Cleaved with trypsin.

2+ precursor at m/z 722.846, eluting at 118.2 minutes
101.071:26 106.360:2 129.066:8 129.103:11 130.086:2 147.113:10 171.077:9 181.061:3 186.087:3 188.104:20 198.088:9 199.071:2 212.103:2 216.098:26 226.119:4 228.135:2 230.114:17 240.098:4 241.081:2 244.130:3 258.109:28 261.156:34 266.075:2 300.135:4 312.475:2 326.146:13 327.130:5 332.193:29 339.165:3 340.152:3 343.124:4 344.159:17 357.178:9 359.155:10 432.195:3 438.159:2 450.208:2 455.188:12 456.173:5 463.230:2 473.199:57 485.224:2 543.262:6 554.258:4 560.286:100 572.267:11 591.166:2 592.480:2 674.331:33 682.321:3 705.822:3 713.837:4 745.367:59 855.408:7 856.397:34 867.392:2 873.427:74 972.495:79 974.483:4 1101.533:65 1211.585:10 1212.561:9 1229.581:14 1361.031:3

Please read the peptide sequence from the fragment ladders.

The neutral mass calculated from the precursor m/z 722.846 and charge 2+ is 1443.677 Da.

y series, read from the C-terminus, beginning at water plus a proton (19.018):
y1 147.113: +128.095 = K
y2 261.156: +114.043 = N
y3 332.193: +71.037 = A
y4 463.230: +131.037 = M
y5 560.286: +97.056 = P
y6 674.331: +114.045 = N
y7 745.367: +71.036 = A
y8 873.427: +128.060 = Q
y9 972.495: +99.068 = V
y10 1101.533: +129.038 = E
y11 1229.581: +128.048 = Q
Whole peptide (MH+) minus the last y ion: 215.10 = a gap, perhaps N + T, or Q + S

b series | from N-terminus | start H+ (1.007):
b2 216.098: +215.091 = a gap, perhaps N + T, or Q + S
b3 344.159: +128.061 = Q
b4 473.199: +129.040 = E
b5 572.267: +99.068 = V

The steps fix [215.091 Da]QEVQANPMANK, where a mass stands for residues that they leave open.

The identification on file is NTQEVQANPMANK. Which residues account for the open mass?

215.091: NT, 215.091 by calculation
Total: 1443.678 Da calculated, 1443.677 Da from the precursor.

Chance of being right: 99%
Annotated peaks: {"y5": 560.286, "y9": 972.495, "y8": 873.427, "y10": 1101.533, "y7": 745.367, "b4": 473.199, "y8-NH3": 856.397, "y2": 261.156, "y6": 674.331, "y3": 332.193, "internal-QE": 258.109, "Q immonium": 101.071, "b2": 216.098, "a2": 188.104, "internal-TQ": 230.114, "b3": 344.159, "y11": 1229.581, "b3-H2O": 326.146, "b4-H2O": 455.188, "y1-H2O": 129.103, "b5": 572.267, "y11-H2O": 1211.585, "y1": 147.113, "internal-TQE": 359.155, "internal-QEV": 357.178, "b2-H2O": 198.088, "y11-NH3": 1212.561, "y5-NH3": 543.262, "b3-NH3": 327.130, "b4-NH3": 456.173, "internal-QE-H2O": 240.098, "precursor-H2O²⁺": 713.837, "b5-H2O": 554.258, "internal-QEV-H2O": 339.165, "internal-AN": 186.087, "y2-NH3": 244.130, "b6-H2O": 682.321, "internal-VQ": 228.135, "internal-NP": 212.103, "y4": 463.230, "b8-H2O": 867.392, "b2-NH3": 199.071, "y1-NH3": 130.086}